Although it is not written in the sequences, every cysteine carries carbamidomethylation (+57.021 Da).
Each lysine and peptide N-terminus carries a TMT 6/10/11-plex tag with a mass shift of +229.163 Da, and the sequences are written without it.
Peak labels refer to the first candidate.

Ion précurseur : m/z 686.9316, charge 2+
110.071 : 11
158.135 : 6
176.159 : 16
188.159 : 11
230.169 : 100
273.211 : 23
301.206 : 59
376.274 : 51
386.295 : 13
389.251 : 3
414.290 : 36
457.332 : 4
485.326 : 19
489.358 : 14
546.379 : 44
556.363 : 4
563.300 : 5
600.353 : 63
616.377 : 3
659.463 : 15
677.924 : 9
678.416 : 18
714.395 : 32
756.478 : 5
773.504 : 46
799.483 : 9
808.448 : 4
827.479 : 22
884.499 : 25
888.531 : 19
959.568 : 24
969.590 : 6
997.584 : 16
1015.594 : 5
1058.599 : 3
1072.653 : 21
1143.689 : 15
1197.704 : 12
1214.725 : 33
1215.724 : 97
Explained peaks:
376.274: y1
489.358: y2
546.379: y3
659.463: y4
773.504: y5
888.531: y6
959.568: y7
1072.653: y8
301.206: b1
414.290: b2
485.326: b3
600.353: b4
714.395: b5
827.479: b6
884.499: b7
997.584: b8
756.478: y5-NH3
273.211: a1
386.295: a2
457.332: a3
799.483: a6
969.590: a8
677.924: prec-H2O^2
678.416: prec-NH3^2
230.169: intact tag
First choice: ALADNLGLK (confidence 99%)
Modifications: only the fixed ones; Calculated monoisotopic mass: 1371.8491 Da; Precursor error: -0.4 ppm; Explained intensity: 75%; Order not shown by the fragments: none

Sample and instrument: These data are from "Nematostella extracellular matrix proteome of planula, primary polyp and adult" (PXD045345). The sample analysed here came from Nematostella vectensis. Sample details: material: decellularized mesoglea (extracellular matrix). Protease used: trypsin. Instrument for these spectra: Q Exactive.